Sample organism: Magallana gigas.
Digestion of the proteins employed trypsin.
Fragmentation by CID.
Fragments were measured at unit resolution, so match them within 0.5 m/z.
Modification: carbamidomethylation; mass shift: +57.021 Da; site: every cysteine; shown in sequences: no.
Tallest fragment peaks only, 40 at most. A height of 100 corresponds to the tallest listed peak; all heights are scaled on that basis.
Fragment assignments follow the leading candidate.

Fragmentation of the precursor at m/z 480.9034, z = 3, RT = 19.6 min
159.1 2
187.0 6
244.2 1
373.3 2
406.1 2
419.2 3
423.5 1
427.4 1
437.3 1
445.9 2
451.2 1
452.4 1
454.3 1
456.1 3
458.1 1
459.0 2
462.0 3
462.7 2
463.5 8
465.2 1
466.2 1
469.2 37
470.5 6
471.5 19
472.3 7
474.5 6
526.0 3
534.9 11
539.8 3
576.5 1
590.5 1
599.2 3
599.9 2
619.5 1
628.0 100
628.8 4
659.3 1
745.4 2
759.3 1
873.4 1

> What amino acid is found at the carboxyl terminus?
Lysine [K].

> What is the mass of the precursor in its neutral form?
The neutral mass is 1439.688 Da, from (m/z − 1.00728) × 3.

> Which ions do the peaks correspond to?
y4 at 469.2; y9++ at 534.9; y11++ +GE at 628.0; y11+++ at 419.2; b2 +GE at 187.0; a2 at 159.1

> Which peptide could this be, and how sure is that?
GEGEQEENVPKPK [99%]

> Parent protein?
Calcium-transporting ATPase (CGI_10023684, K1QZU8), residues 344 to 356; number of other genes with the same peptide: 1.

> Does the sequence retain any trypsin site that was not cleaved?
The peptide contains none.

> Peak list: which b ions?
b2.

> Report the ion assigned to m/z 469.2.
The ion y4 accounts for m/z 469.2: the last 4 residues (PKPK), charge 1+.